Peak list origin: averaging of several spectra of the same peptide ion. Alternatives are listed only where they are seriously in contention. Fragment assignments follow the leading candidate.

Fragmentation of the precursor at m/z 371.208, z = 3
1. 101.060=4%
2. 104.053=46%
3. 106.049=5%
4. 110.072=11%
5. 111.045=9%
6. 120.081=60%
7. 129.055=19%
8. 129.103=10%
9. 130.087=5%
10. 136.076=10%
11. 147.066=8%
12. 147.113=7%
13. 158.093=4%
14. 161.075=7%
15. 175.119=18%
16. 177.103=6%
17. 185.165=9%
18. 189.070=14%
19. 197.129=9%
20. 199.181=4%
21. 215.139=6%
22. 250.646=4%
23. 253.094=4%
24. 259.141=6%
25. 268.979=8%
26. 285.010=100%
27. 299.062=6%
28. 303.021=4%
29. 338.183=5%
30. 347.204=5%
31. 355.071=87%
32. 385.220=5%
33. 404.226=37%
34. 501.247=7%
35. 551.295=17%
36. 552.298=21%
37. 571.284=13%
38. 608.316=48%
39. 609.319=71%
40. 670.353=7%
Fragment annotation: {"110.072": "immonium H", "129.103": "y1-H2O", "130.087": "y1-NH3", "147.113": "y1", "385.220": "y3", "571.284": "y5", "670.353": "y6"}
Candidate: NTLLVADHTK
How sure: 90%
Mods: none
Theoretical neutral mass: 1110.6033 Da
Matched intensity: 8%
Backbone bonds with an ion: 4 of 9

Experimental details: Sampled organism(s): Escherichia coli. Which fragmentation method? HCD.